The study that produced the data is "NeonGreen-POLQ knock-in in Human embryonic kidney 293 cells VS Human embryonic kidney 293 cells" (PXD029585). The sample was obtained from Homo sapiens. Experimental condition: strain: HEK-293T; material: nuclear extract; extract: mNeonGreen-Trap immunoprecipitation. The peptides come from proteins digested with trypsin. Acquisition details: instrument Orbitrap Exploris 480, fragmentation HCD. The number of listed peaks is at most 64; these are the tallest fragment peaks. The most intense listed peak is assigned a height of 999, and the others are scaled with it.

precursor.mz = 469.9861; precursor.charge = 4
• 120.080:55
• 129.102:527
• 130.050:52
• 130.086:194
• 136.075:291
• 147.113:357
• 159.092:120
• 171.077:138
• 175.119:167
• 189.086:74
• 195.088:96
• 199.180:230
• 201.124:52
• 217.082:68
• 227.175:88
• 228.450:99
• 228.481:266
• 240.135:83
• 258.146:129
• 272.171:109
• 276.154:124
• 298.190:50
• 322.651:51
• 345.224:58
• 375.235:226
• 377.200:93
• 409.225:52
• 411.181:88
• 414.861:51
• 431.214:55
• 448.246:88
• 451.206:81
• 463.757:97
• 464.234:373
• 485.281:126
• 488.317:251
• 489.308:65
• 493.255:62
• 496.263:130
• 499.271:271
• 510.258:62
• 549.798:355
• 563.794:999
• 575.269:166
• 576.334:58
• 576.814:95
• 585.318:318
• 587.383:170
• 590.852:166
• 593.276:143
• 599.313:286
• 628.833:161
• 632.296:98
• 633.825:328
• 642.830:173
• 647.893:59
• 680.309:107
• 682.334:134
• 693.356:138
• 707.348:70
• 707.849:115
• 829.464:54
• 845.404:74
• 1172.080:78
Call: LERELREAEASESTEK - 99%
Mods: none; Chemical formula: C76H129N23O32; Share of listed intensity explained: 46%; Bond coverage: 9 of 15; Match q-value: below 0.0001; Protein's organism: Homo sapiens; Stretches of unproven order: L1-E7
Matched peaks:
| m/z | ion |
|---|---|
| 563.794 | b9(2+) |
| 129.102 | y1-H2O |
| 464.234 | y4 |
| 147.113 | y1 |
| 633.825 | b11-H2O(2+) |
| 599.313 | b10(2+) |
| 499.271 | b8(2+) |
| 130.086 | y1-NH3 |
| 642.830 | b11(2+) |
| 575.269 | y5-H2O |
| 593.276 | y5 |
| 258.146 | y2-H2O |
| 276.154 | y2 |
| 707.849 | b12(2+) isotope |
| 680.309 | y6 |
| 463.757 | b7(2+) |
| 377.200 | y3 |
| 707.348 | b12(2+) |
| 510.258 | b4-H2O |